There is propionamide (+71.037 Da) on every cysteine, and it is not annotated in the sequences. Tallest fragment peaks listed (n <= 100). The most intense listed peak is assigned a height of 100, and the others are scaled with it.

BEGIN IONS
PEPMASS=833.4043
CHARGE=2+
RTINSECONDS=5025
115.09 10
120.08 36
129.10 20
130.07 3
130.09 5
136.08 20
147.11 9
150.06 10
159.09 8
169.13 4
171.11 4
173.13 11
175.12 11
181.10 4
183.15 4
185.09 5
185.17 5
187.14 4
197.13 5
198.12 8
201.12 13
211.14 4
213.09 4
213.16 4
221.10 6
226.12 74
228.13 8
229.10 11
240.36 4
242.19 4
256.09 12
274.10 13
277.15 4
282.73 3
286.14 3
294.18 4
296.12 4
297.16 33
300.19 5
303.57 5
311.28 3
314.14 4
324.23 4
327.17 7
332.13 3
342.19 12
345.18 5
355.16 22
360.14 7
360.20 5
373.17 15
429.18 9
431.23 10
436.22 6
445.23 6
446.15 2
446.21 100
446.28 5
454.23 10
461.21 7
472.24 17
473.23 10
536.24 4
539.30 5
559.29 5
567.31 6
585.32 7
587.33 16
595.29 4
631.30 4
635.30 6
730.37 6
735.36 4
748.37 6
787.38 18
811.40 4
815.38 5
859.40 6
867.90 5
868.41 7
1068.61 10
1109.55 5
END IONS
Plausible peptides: {"GDTVVIYMPMIPQAM": "99%"}
Modified residues: none | Calculated mass: 1664.7976 Da | Share of listed intensity explained: 43% | Bond coverage: 9 of 14 | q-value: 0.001 | Source protein: Acyl-CoA synthetase short-chain family member 3, mitochondrial (ACSS3, A7MB45) | Cleavage: one end was not made by the enzyme
Labelled peaks: y1 +M at 150.06 | y2 +A at 221.10 | y4 +PQ at 446.21 | y5 +I at 559.29 | y7 +PM at 787.38 | b3 +GDT at 274.10 | b4 +V at 373.17 | b5 +V at 472.24 | b6 +I at 585.32 | y3-NH3 at 332.13 | y4-NH3 at 429.18 | b3-H2O at 256.09 | b4-H2O at 355.16 | b5-H2O at 454.23 | b6-H2O at 567.31 | b7-H2O at 730.37 | a4 at 345.18 | internal-PQA at 297.16 | internal-TVV at 300.19 | internal-PMI at 342.19 | internal-MPM at 360.14 | internal-MPMI at 473.23 | imm Y at 136.08

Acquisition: Organism of origin: Bos taurus. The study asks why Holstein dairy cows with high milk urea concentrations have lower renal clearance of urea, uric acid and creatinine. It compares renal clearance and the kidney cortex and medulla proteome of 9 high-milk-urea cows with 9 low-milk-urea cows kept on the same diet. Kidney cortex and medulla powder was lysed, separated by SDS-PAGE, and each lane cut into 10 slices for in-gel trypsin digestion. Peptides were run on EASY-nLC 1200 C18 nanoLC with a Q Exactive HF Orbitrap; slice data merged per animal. Experimental condition: strain: German Holstein; material: kidney cortex and medulla; medium: total mixed ration, 15% crude protein. Digestion of the proteins employed trypsin. Measurements were performed with Q Exactive HF as the instrument.